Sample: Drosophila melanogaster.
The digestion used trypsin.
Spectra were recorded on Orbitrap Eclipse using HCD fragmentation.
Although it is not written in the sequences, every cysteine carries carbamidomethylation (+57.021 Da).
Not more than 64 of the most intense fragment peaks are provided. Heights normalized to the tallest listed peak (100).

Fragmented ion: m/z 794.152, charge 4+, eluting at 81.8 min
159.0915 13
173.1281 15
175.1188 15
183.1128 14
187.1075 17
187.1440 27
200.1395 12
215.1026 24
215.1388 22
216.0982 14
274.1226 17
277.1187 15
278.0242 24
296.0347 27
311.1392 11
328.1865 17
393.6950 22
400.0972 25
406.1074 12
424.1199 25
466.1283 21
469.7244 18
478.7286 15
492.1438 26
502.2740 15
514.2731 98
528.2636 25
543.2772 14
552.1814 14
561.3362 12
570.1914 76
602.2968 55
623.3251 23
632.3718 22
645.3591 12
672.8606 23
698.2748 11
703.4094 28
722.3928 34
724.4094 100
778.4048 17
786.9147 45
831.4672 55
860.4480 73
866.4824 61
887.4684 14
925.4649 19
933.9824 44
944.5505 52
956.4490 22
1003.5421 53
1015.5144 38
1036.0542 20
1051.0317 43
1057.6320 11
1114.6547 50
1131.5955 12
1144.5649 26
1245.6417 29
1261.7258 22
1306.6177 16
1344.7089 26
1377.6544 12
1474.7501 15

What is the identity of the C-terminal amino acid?
Arginine, symbol R.

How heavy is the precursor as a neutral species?
Neutral mass: 3172.579 Da; formula: (m/z − 1.00728) × 4.

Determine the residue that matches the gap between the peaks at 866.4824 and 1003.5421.
With a residue mass of 137.0589, histidine (H) matches the gap of 137.0597.

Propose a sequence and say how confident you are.
LCTLNPSSTVAYFFEVVNQHAAPIPQGGR - 99%

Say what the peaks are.
175.1188 y1; 187.1440 int. TL-CO; 215.1388 int. TL; 274.1226 b2; 277.1187 int. FE; 311.1392 int. YF; 502.2740 y10^2; 514.2731 y5; 543.2772 int. PSSTVA; 602.2968 b5; 623.3251 y12^2; 672.8606 y13^2; 722.3928 y14^2; 724.4094 y7; 778.4048 y15-NH3^2; 786.9147 y15^2; 860.4480 y16^2; 866.4824 y9; 925.4649 y17-NH3^2; 933.9824 y17^2; 956.4490 b9-H2O; 1003.5421 y10; 1015.5144 y18^2; 1051.0317 y19^2; 1131.5955 y11; 1144.5649 b11; 1245.6417 y12; 1344.7089 y13
Probable second peptide in the scan: DVLFGLLQAATIATR [z=2] - 215.1026 b2; 328.1865 b3; 561.3362 y5; 632.3718 y6; 645.3591 b6; 703.4094 y7; 831.4672 y8; 944.5505 y9; 1057.6320 y10; 1114.6547 y11; 1261.7258 y12